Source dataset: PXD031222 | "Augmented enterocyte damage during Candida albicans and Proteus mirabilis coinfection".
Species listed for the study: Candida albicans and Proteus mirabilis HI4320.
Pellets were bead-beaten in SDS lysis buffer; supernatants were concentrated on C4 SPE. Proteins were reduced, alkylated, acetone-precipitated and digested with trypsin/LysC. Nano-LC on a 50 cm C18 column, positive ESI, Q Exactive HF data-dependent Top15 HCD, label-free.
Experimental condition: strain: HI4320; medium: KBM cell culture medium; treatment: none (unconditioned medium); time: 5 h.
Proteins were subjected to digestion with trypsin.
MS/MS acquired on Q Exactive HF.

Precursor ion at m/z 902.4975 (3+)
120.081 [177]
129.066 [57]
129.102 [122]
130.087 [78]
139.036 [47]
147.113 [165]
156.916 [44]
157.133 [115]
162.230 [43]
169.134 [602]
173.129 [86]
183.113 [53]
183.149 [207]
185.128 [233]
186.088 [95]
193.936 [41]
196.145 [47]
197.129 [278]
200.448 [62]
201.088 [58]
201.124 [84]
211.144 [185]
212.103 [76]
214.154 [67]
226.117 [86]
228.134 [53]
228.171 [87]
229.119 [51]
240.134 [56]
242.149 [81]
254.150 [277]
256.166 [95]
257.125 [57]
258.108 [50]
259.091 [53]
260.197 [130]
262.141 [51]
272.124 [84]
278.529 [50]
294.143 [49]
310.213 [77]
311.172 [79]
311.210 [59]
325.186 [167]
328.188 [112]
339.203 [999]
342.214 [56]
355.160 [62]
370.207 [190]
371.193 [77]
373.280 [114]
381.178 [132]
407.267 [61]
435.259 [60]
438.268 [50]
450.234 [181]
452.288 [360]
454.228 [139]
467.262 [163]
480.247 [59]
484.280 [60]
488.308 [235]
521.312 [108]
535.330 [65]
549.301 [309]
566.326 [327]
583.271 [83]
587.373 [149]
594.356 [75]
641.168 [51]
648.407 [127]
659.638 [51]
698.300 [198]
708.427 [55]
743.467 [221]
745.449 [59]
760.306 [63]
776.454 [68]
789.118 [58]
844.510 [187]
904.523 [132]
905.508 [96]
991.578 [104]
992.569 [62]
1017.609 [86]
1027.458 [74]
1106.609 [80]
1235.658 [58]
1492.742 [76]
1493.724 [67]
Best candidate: LAANPVPLQIPVGAEEDFTGVVDLIK [firm, 99%]
Modifications: none
Elemental formula: C124H201N29O38
Mass error: +0.7 ppm
Share of listed intensity explained: 61%
Backbone bonds with an ion: 18 of 25
Species: Proteus mirabilis
Measured neutral mass: 2704.471 Da
Residues the ladder does not order: L1-A2, P7-Q9, P11-V12, G13-E15, G20-V21
Fragment assignments: 120.081 -> imm(F), 129.102 -> y1-18, 130.087 -> y1-17, 147.113 -> y1, 157.133 -> a2, 185.128 -> b2, 228.134 -> internal VGA, 228.171 -> a3, 254.150 -> internal PVG, 256.166 -> b3, 257.125 -> internal AAN, 258.108 -> internal GAE, 260.197 -> y2, 310.213 -> internal VPL, 311.172 -> internal NPV, 325.186 -> internal PVGA, 328.188 -> internal VDL, 339.203 -> internal PLQ, 342.214 -> a4, 370.207 -> b4, 371.193 -> internal GVVD, 373.280 -> y3, 407.267 -> internal PVPL, 438.268 -> internal VPLQ, 450.234 -> b5-17, 452.288 -> internal PLQI, 454.228 -> internal PVGAE, 467.262 -> b5, 488.308 -> y4, 549.301 -> b6-17, 566.326 -> b6, 583.271 -> internal PVGAEE, 587.373 -> y5, 648.407 -> internal PVPLQI, 743.467 -> y7, 844.510 -> y8, 904.523 -> b9, 991.578 -> y9, 1017.609 -> b10, 1106.609 -> y10, 1235.658 -> y11, 1492.742 -> y14